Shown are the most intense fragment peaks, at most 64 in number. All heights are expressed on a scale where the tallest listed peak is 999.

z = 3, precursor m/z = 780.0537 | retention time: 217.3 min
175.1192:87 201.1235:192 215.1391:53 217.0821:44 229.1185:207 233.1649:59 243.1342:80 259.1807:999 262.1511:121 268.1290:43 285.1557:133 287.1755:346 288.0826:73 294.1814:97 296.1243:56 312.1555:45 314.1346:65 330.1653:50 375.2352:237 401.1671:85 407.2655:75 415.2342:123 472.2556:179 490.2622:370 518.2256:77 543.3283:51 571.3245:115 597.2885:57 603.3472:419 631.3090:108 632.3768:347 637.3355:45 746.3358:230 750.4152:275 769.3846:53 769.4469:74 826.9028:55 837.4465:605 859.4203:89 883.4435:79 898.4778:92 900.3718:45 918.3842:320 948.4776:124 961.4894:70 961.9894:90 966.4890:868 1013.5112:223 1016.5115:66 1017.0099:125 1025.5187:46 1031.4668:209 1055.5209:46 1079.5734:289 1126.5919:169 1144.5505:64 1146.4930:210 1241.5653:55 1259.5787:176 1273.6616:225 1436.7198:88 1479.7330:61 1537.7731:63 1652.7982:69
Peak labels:
175.1192 → y1
262.1511 → y2
375.2352 → y3
490.2622 → y4
603.3472 → y5
750.4152 → y6
837.4465 → y7
966.4890 → y8
1079.5734 → y9
1479.7330 → y13
1055.5209 → y19^2
229.1185 → b2
746.3358 → b7
859.4203 → b8
1031.4668 → b10
1146.4930 → b11
1259.5787 → b12
472.2556 → y4-18
948.4776 → y8-18
1241.5653 → b12-18
201.1235 → a2
215.1391 → internal IE-28
217.0821 → internal SE
243.1342 → internal IE
288.0826 → internal DGD
296.1243 → internal EPS-18
312.1555 → internal IES-18
314.1346 → internal EPS
330.1653 → internal IES
401.1671 → internal IDGD
518.2256 → internal PSEGF
631.3090 → internal PSEGFI
Ranking:
  VEPSEGFIDGDLIESFLDLSR (almost certain, 99%)
Modified residues: none | Molecular formula: C104H160N24O37 | Matched intensity: 56% | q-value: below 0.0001 | Organism: Drosophila melanogaster | Order taken from the database: V1-E2, P3-F7, D9-G10

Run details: Sample: Drosophila melanogaster. Experimental condition: strain: S2R+; material: cells; genotype: control knockdown (lacZ dsRNA). Digested with trypsin. Fragmentation by HCD; spectra measured on Q Exactive Plus.